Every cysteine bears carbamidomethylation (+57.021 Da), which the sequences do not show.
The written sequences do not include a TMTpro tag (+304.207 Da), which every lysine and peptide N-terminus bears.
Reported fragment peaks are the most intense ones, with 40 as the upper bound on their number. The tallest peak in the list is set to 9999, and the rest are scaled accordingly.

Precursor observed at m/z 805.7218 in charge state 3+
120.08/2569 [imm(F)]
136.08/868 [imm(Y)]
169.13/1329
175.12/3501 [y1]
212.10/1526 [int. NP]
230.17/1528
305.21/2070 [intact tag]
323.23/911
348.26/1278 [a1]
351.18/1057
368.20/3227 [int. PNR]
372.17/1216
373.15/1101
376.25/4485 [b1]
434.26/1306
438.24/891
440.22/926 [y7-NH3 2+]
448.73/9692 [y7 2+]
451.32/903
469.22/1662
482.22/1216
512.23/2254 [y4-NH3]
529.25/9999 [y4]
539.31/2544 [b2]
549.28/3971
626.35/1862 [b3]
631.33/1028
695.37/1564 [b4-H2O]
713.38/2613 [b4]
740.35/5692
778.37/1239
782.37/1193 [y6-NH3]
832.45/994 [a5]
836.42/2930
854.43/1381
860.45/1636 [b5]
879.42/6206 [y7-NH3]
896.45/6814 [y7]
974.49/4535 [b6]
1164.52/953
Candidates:
#1 AYSSFNPVM[+15.9949]SDPNRPPCR: secure, 99%
Modified residues: oxidation on M9
Chemical formula: C97[13C]7H160N28[15N]2O32S2
Precursor mass error: +0.2 ppm
Intensity explained: 70%
Backbone bonds with an ion: 9 of 17
From protein: Carboxypeptidase E (Cpe, P15087)
Species: Rattus norvegicus
Residues the ladder does not order: P7-D11, P12-R14, P15-C17

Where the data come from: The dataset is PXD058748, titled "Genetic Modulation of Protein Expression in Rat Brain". The analysed material came from Rattus norvegicus. Sample conditions: material: whole brain. Proteolysis was carried out with trypsin. The instrument was Orbitrap Fusion, and the fragmentation method was HCD.